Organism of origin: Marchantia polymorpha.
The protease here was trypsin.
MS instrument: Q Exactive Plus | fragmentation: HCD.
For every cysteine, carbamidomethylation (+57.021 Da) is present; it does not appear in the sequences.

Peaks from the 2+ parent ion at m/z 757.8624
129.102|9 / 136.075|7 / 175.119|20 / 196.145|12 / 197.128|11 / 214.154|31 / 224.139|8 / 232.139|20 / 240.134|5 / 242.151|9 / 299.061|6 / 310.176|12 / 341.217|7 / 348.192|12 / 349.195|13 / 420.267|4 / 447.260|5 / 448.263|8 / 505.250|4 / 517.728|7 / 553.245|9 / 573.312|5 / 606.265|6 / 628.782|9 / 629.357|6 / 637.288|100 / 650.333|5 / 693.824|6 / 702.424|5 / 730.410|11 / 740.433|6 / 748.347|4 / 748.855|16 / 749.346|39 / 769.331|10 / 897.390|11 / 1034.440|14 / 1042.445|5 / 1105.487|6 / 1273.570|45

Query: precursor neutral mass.
Taking the proton mass 1.00728 off the m/z and then multiplying by 2 gives 1513.710 Da.

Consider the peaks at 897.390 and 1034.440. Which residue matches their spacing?
It works out to 137.050, which fits histidine (H) (residue mass 137.059).

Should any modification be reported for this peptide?
No.

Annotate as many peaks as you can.
175.119 y1, 232.139 y2, 606.265 y5, 769.331 y6, 897.390 y7, 1034.440 y8, 517.728 y8++, 1105.487 y9, 553.245 y9++, 1273.570 y11, 637.288 y11++, 693.824 y12++, 242.151 b2, 628.782 y11-NH3++, 224.139 b2-H2O, 214.154 a2, 748.855 precursor-H2O++, 749.346 precursor-NH3++, 240.134 int PAA, 505.250 int PAAHQ, 136.075 Imm-Y

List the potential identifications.
QIPAAHQYVCDGR, probability 99%

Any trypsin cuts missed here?
There are none.

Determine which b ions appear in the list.
b2.

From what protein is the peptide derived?
D-isomer specific 2-hydroxyacid dehydrogenase NAD-binding domain-containing protein (AXG93_2490s1580, A0A176W5Q6), residues 156 to 168 (shared; other genes: 1).

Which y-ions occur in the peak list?
y1, y2, y5, y6, y7, y8, y9, y11 and y12.